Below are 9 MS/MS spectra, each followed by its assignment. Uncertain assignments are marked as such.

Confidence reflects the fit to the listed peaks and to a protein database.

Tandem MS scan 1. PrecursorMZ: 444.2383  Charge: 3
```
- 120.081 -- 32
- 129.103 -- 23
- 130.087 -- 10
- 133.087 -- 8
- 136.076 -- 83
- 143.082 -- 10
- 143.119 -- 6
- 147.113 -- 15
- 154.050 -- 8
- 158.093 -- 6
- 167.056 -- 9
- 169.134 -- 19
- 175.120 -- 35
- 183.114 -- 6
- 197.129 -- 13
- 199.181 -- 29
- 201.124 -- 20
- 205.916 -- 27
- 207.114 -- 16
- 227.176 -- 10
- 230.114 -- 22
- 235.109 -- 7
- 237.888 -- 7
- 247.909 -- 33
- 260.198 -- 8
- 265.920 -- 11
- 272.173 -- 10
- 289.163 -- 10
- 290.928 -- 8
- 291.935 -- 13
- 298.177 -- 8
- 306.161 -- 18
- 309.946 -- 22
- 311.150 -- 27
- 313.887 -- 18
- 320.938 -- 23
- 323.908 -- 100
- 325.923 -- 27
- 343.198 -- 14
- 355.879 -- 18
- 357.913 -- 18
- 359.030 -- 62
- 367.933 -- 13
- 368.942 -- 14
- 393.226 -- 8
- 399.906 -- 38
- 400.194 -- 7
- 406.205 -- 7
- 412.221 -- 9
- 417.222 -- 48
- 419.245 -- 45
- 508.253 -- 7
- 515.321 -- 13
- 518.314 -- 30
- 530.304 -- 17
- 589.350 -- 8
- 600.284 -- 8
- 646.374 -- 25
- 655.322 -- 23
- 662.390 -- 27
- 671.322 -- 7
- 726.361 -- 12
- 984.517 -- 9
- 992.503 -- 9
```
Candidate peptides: {"AAPVTGGMGAVLMR": "good"}
PTMs: none
Error: +2.5 ppm
Matched intensity: 15%
Cleavages seen: 8 of 13
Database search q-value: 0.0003
Order not fixed by the main ion series: P3-V4, T5-M8
Fragment ions:
mz,ion
175.120,y1
306.161,y2
419.245,y3
518.314,y4
589.350,y5
646.374,y6
992.503,y10
143.082,b2
158.093,y1-NH3

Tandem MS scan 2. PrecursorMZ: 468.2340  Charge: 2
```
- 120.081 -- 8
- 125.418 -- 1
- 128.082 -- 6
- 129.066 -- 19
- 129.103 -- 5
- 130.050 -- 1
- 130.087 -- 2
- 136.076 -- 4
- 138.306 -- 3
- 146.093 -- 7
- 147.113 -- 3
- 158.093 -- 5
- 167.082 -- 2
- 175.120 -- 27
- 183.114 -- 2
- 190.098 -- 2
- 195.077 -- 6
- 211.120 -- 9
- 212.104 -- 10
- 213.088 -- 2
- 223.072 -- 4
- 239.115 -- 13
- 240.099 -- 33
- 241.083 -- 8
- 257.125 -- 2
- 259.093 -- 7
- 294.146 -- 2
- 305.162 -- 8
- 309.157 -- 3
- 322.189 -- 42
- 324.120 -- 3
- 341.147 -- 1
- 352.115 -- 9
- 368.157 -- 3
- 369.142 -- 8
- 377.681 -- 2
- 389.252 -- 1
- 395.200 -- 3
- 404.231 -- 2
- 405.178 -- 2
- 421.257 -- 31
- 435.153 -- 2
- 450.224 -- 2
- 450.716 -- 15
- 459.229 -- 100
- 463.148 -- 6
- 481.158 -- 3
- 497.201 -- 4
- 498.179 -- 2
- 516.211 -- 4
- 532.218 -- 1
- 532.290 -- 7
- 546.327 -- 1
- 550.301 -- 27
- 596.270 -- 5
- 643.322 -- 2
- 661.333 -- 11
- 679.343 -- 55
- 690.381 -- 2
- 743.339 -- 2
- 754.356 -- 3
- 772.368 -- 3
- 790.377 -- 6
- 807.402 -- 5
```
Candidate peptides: {"QQEEVFR": "firm"}
PTMs: none
Error: +2.8 ppm
Matched intensity: 73%
Cleavages seen: 6 of 6
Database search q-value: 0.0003
Order not fixed by the main ion series: none
Fragment ions:
mz,ion
175.120,y1
322.189,y2
421.257,y3
550.301,y4
679.343,y5
807.402,y6
257.125,b2
158.093,y1-NH3
305.162,y2-NH3
404.231,y3-NH3
532.290,y4-H2O
661.333,y5-H2O
790.377,y6-NH3
395.200,y6-H2O++
239.115,b2-H2O
240.099,b2-NH3
368.157,b3-H2O
369.142,b3-NH3
497.201,b4-H2O
596.270,b5-H2O
743.339,b6-H2O
459.229,precursor-H2O++
241.083,internal EE-H2O
259.093,internal EE
120.081,immonium F

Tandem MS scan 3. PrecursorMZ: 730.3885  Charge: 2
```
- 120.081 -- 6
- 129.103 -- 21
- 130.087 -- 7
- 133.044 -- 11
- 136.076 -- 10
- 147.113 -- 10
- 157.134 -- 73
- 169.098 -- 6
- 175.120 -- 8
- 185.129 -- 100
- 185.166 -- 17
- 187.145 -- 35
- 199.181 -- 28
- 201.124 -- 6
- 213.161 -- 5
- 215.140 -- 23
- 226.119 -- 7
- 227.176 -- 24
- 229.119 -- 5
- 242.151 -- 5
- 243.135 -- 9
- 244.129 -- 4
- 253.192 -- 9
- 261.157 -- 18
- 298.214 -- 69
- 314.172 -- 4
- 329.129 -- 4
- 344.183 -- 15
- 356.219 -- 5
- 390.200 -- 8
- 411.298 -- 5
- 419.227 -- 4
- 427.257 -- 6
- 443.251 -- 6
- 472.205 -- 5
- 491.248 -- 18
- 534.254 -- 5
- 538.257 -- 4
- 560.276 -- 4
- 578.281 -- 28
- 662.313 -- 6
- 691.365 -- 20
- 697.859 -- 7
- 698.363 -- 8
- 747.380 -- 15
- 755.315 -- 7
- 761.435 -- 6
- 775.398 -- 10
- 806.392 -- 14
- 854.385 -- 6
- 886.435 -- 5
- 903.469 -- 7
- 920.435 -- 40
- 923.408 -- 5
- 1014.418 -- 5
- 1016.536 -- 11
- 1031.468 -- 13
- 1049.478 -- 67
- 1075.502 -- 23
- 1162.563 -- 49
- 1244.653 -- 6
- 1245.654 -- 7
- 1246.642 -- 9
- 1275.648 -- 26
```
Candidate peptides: {"AILLENDLSTENK": "firm"}
PTMs: none
Error: +4.0 ppm
Matched intensity: 69%
Cleavages seen: 11 of 12
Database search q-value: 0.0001
Order not fixed by the main ion series: A1-I2
Fragment ions:
mz,ion
147.113,y1
261.157,y2
390.200,y3
491.248,y4
578.281,y5
691.365,y6
806.392,y7
920.435,y8
1049.478,y9
1162.563,y10
1275.648,y11
185.129,b2
298.214,b3
411.298,b4
129.103,y1-H2O
130.087,y1-NH3
244.129,y2-NH3
1031.468,y9-H2O
157.134,a2
199.181,internal IL-CO
201.124,internal LS
215.140,internal LE-CO
227.176,internal IL
229.119,internal DL
243.135,internal LE
356.219,internal LLE
472.205,internal LEND

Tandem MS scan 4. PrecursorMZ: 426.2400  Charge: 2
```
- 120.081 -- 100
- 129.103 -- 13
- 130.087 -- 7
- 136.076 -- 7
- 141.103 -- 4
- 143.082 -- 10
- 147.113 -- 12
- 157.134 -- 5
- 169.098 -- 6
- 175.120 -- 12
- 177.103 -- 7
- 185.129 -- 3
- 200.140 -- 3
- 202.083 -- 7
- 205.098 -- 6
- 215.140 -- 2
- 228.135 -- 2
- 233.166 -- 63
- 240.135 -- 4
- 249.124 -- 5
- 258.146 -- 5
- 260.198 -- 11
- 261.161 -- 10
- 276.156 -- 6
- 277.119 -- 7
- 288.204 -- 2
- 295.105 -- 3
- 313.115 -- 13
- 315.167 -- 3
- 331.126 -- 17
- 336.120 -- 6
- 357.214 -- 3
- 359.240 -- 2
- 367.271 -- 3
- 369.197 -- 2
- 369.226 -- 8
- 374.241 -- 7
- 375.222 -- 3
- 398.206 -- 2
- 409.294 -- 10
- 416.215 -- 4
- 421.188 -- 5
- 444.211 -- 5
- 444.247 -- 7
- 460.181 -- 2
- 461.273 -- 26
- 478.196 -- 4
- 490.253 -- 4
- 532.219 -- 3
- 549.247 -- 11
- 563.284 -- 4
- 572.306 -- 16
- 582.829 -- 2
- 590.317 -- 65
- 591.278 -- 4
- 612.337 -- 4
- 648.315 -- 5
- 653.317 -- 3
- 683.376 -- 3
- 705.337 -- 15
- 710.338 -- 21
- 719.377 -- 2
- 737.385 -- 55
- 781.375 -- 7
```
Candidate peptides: unassigned

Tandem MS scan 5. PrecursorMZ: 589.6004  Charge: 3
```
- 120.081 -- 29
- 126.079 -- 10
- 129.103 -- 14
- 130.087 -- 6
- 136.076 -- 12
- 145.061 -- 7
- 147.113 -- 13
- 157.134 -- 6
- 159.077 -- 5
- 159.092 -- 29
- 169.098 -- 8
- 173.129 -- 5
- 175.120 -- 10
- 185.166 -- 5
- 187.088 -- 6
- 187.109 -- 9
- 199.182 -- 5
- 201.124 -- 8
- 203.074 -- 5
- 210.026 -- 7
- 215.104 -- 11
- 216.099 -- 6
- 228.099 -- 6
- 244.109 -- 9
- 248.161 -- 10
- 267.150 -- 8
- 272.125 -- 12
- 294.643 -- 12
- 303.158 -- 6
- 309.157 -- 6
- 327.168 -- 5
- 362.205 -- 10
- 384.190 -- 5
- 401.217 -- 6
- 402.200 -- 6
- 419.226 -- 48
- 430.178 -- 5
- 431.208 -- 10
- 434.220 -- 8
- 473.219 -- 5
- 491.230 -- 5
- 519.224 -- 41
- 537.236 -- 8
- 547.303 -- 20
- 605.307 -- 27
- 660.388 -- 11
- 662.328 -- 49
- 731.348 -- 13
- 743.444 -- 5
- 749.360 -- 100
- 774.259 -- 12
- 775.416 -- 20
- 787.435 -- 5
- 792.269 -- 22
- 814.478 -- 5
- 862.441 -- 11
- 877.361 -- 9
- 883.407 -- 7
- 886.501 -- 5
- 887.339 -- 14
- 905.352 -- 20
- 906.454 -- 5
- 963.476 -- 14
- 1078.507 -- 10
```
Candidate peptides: no confident match

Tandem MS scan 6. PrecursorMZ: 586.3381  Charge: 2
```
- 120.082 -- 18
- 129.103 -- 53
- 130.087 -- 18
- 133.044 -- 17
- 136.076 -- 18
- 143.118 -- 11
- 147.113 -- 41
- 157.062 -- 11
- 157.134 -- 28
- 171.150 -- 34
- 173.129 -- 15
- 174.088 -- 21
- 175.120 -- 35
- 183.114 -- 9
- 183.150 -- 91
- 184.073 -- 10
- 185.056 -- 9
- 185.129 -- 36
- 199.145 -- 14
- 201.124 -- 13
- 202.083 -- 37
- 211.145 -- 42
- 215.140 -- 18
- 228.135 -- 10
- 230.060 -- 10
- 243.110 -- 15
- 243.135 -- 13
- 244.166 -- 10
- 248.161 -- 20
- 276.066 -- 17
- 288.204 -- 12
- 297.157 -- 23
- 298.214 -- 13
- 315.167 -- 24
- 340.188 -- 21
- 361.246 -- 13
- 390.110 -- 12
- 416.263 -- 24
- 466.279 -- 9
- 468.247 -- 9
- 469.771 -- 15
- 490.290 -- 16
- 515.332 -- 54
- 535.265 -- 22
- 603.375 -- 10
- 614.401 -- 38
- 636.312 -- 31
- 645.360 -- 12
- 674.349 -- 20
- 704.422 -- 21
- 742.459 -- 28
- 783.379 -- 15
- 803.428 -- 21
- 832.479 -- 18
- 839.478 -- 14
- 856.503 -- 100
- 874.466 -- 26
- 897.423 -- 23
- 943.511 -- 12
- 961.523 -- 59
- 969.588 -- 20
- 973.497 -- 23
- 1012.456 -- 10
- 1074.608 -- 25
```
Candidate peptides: {"ALIASAGADALAK": "fair"}
Fragment ions:
mz,ion
147.113,y1
645.360,y7
803.428,y9
874.466,y10
185.129,b2
298.214,b3
129.103,y1-H2O
130.087,y1-NH3
201.124,y2-NH3
157.134,a2

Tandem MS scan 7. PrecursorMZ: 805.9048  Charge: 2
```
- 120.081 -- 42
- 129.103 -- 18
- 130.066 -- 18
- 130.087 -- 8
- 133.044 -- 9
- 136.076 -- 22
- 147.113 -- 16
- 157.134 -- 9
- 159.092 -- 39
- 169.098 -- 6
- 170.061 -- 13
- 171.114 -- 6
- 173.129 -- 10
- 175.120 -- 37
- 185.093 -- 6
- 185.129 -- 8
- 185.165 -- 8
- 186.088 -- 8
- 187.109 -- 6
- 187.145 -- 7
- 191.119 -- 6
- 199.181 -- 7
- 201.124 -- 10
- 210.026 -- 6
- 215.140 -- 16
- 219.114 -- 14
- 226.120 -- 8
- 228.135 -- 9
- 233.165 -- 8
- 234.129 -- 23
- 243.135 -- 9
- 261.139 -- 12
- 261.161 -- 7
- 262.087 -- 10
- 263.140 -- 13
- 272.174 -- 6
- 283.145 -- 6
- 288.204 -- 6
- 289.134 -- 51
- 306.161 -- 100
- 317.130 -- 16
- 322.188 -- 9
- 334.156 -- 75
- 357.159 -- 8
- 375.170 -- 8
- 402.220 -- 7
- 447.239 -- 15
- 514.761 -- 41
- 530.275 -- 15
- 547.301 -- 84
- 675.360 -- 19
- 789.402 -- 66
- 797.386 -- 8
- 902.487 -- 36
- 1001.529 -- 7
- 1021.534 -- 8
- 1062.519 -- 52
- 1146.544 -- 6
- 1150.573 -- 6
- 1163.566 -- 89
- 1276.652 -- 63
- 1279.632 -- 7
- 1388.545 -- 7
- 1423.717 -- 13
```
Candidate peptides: unknown

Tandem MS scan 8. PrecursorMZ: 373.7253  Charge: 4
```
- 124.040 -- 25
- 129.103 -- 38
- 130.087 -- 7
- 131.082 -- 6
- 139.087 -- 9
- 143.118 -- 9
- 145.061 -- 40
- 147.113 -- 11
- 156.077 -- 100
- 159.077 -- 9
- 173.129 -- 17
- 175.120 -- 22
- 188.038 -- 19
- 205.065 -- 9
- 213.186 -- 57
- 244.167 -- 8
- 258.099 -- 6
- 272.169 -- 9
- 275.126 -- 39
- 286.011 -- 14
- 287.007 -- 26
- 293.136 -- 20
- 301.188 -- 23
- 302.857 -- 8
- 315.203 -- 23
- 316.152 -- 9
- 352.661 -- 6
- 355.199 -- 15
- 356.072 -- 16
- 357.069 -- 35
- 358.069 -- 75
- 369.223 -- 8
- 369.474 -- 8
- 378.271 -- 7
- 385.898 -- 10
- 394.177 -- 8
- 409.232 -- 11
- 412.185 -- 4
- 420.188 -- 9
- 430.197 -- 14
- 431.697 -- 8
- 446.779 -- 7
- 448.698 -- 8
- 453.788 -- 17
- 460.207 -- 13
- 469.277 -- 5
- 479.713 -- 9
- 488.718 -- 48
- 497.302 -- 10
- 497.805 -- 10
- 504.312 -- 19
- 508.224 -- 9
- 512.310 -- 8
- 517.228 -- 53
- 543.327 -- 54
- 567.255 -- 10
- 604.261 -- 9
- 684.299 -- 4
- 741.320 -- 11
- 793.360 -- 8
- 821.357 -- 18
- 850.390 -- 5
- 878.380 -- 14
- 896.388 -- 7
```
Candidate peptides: unidentified

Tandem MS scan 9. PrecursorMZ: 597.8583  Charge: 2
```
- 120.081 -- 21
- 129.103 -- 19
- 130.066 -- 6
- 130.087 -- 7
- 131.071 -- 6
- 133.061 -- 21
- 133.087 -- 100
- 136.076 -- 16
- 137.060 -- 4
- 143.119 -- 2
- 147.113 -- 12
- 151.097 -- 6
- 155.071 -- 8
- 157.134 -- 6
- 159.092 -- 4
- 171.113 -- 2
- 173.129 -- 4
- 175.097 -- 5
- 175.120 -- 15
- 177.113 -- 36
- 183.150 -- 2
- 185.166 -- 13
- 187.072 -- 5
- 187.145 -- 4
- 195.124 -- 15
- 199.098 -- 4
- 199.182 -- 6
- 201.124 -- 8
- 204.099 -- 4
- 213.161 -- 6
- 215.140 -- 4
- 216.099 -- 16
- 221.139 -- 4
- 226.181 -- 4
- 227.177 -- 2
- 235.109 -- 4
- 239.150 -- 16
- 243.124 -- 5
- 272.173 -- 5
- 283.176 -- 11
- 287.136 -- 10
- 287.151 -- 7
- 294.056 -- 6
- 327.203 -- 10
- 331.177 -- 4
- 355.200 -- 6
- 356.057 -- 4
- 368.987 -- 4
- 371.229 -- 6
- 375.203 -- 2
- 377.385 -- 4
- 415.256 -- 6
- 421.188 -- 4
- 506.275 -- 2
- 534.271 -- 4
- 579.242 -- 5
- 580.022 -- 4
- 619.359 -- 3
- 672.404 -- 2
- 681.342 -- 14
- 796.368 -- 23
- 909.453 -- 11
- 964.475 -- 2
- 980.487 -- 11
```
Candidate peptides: no reliable match

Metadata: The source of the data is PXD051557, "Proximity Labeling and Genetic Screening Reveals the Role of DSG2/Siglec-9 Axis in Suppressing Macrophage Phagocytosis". Organism of origin: Homo sapiens. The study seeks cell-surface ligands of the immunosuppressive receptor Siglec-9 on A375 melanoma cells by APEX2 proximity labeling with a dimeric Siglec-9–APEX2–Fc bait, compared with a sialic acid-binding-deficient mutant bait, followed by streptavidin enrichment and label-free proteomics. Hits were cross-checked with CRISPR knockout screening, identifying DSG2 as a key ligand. Recorded for this sample: strain: A375 melanoma cell line; material: cells; extract: streptavidin enrichment of biotinylated proteins. Proteolytic enzyme: trypsin. Measured on Q Exactive (HCD).